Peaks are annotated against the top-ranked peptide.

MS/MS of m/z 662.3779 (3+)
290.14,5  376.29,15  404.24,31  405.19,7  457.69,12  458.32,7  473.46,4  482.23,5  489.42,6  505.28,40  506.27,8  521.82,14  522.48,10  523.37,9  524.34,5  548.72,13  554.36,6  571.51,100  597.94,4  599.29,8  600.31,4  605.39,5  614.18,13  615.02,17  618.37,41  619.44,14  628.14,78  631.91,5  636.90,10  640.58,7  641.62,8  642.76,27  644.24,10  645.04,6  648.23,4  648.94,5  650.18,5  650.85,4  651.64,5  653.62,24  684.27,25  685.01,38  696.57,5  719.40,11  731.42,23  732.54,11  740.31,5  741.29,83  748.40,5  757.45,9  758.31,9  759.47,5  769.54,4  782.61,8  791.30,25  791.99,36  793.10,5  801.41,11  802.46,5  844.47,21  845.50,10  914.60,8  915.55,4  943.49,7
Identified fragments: 290.14 -> y2, 404.24 -> y3, 405.19 -> y3 isotope, 505.28 -> y4, 506.27 -> y4 isotope, 521.82 -> b8++, 571.51 -> b9++, 618.37 -> y5, 619.44 -> y5 isotope, 628.14 -> b10++, 731.42 -> y6, 732.54 -> y6 isotope, 741.29 -> b12++, 758.31 -> y13++, 801.41 -> b6, 802.46 -> b6 isotope, 844.47 -> y7, 845.50 -> y7 isotope, 914.60 -> b7, 915.55 -> b7 isotope, 943.49 -> y8
Proposed peptide: [TMT6plex]-VAADSQLQVILITNDR
Match confidence: 99%
Next best: -
Molecular formula: C83[13C]4H150N23[15N]O28
Order not shown by the fragments: V1-A3, D4-Q6, D15-R16

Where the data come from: organism=Mus musculus. The sample: strain: embryonic stem cells; material: cells; extract: CAPTURE2.0 biotin pull-down (biotinylated dCas9 with MIR-targeting sgRNAs). Protease used: trypsin. Recorded with CID fragmentation (instrument: Orbitrap Eclipse). Expect fragment mass errors of up to 0.5 m/z.